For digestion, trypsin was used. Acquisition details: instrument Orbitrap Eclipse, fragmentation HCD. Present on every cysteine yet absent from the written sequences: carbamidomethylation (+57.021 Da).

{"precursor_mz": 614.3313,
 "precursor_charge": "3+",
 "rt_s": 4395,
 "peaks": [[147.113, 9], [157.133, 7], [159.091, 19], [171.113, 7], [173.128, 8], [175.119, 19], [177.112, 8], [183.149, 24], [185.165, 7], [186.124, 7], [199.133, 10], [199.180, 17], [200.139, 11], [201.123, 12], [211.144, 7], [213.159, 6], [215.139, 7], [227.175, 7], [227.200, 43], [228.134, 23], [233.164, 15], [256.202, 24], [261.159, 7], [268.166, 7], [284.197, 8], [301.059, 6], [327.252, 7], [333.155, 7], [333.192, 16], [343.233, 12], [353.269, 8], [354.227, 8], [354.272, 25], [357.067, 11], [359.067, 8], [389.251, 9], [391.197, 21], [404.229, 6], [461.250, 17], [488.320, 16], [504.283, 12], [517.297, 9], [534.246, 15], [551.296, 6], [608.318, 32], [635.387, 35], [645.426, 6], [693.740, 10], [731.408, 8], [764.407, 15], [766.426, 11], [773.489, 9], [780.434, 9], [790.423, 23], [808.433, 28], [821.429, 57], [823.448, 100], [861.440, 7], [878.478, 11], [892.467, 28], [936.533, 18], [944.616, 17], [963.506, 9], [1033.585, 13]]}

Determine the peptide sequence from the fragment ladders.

The precursor m/z of 614.3313 at charge 3+ translates to a neutral mass of 1839.972 Da.

y-ion ladder, read starting at the C-terminus, from H2O plus a proton (19.018):
y1 147.113: +128.095 = K
y2 333.192: +186.079 = W
y3 404.229: +71.037 = A
y4 461.250: +57.021 = G
y5 608.318: +147.068 = F
y 764.407: +156.089 = tentatively R, or G + V, order unknown
y 821.429: +57.022 = G
y 892.467: +71.038 = A
y 963.506: +71.039 = A
Going from the last y ion to the whole peptide (MH+): 877.47 = a gap that this step does not resolve

b series (read from the N-terminus; start 1.007, a proton):
b2 228.134: +227.127 = tentatively A + R, or L/I + N, or Q + V, order unknown
b3 391.197: +163.063 = Y
b4 504.283: +113.086 = L/I
b 731.408: +227.125 = tentatively A + R, or L/I + N, or Q + V, order unknown
b 878.478: +147.070 = F

From these steps alone: [227.127 Da]YL[227.125 Da]FAAG[156.089 Da]FGAWK. Each L may be isoleucine.

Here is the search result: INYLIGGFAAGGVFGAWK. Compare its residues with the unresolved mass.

IN weighs 227.127, for the gap of 227.127.
IGG weighs 227.127, for the gap of 227.125.
GV weighs 156.090, for the gap of 156.089.
Total: 1839.967 Da calculated, 1839.972 Da from the precursor.

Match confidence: 99%
Annotation:
147.113  y1
159.091  W immonium
200.139  a2
228.134  b2
284.197  internal LIG
333.155  internal GGFA
333.192  y2
391.197  b3
404.229  y3
461.250  y4
504.283  b4
608.318  y5
731.408  b7
764.407  y7
821.429  y8
878.478  b8
892.467  y9
963.506  y10